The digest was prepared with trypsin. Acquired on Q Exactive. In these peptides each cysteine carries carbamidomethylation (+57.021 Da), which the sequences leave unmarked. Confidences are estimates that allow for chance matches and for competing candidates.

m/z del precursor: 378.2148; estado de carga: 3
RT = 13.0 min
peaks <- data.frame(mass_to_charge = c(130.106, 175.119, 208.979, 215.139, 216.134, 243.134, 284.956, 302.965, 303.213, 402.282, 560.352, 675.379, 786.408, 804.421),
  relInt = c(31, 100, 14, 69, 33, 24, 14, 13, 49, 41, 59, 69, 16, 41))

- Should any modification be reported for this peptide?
  No modifications to list.

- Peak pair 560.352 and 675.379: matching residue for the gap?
  Observed 115.027, residue mass 115.027, matched to aspartate (D).

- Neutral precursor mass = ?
  The calculation (m/z − 1.00728) × 3 returns 1131.623 Da.

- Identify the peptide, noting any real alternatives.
  SKIEDGTVKR
Chance of being right: 0.99

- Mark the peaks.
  [(175.119, "y1"), (215.139, "int IE-CO"), (216.134, "b2"), (243.134, "int IE"), (303.213, "y2"), (402.282, "y3"), (560.352, "y5"), (675.379, "y6"), (786.408, "y7-H2O"), (804.421, "y7")]

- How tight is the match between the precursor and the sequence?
  The expected m/z is 378.2155, making the error -2.0 ppm.

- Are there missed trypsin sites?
  Total missed: 2 (after K2 and K9).